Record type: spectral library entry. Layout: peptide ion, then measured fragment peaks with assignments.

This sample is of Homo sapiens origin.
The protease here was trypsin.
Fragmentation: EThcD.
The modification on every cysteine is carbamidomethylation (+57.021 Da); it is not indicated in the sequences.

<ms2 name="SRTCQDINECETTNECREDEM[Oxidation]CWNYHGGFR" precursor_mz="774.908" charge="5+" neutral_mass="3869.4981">
<mz_array>261.1676 362.2157 522.2472 548.2629 588.3015 650.3063 806.8412 834.3835 864.6724 878.4178 887.6809 928.3844 928.8833 935.1318 935.3828 1013.7244 1074.7473 1080.0875 1086.4498 1117.4340 1121.5043 1130.4344 1130.9362 1140.7772 1150.9718 1151.7794 1162.5879 1163.0912 1170.4525 1189.7937 1204.4602 1208.4851 1238.4833 1252.8309 1257.1671 1266.1661 1271.1731 1297.0087 1331.5208 1519.5806 1612.1201 1612.6431 1613.1227 1676.6525 1711.6681 1727.6740 1807.1932 1899.7516</mz_array>
<intensity_array>0.49 0.85 0.66 0.34 0.47 1.00 0.41 0.39 0.34 0.47 0.68 0.34 0.42 0.47 0.47 0.36 0.43 0.45 0.37 0.35 0.99 0.40 0.66 0.67 0.75 0.69 0.44 0.98 0.50 0.42 0.37 0.32 0.69 0.42 0.45 0.34 0.34 0.34 0.41 0.38 0.34 0.57 0.39 0.34 0.38 0.33 0.35 0.33</intensity_array>
<ion>"c2" "c3" "c4" "" "" "c5" "c13^2" "z7" "" "c7" "" "c15^2" "z14^2" "" "" "" "z25^3" "y25^3" "c17^2" "z26^3" "c9" "z17^2" "z17^2 13C" "" "c18^2" "" "" "" "c27^3" "" "z28^3" "c19^2" "c29^3" "" "" "" "" "" "" "c23^2" "" "" "" "" "" "" "" ""</ion>
</ms2>
Assignment confidence: 0.98

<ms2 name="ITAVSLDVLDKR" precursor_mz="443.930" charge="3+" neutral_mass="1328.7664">
<mz_array>130.2969 146.0826 175.1192 178.3110 178.3177 214.1317 215.1394 216.1220 244.1535 287.1958 303.2031 303.2148 358.2331 358.2583 385.2453 401.2643 402.2232 402.2718 418.2422 435.2018 437.9271 472.2526 489.3045 514.7979 515.3070 522.8075 550.3168 558.3257 572.8090 600.8407 602.3885 608.8501 614.3760 634.8839 635.8854 685.4132 699.3590 717.4156 729.4033 745.4220 816.4842 842.4874 858.5063 870.4033 887.4297 912.5189 929.5179 929.5704 930.5255 945.5381 1000.5828 1028.5879 1029.5939 1044.5958 1099.6252 1100.6317 1128.6769 1172.6908 1184.6641 1200.6736 1201.6802 1229.6897 1270.7632 1271.7571</mz_array>
<intensity_array>0.03 0.03 0.03 0.04 0.04 0.03 0.08 0.08 0.04 0.26 0.04 0.08 0.15 0.06 0.11 0.16 0.12 0.32 0.03 0.03 0.06 0.09 0.16 0.08 0.28 0.03 0.14 0.20 0.08 0.17 0.72 0.07 0.30 0.03 0.56 0.14 0.03 0.34 0.63 0.05 0.37 0.20 0.06 0.03 0.08 0.05 0.38 0.32 0.70 0.19 0.03 0.13 0.16 0.59 0.08 0.16 0.05 1.00 0.03 0.05 0.23 0.06 0.05 0.44</intensity_array>
<ion>"" "" "y1" "" "" "" "b2" "" "" "z2" "c3" "y2" "" "" "b4" "c4-H" "z3" "c4" "y3" "" "parent-H2O^3" "" "c5" "z9^2" "z4" "y9^2" "z10^2" "y10^2" "" "z11^2" "c6" "y11^2" "z5" "" "" "" "" "c7" "z6" "y6" "c8" "z7" "y7" "" "" "" "z8" "c9" "z8+H" "y8" "" "z9" "z9+H" "" "z10" "z10+H" "" "c11" "" "z11" "z11+H" "" "" ""</ion>
</ms2>
Assignment confidence: 0.99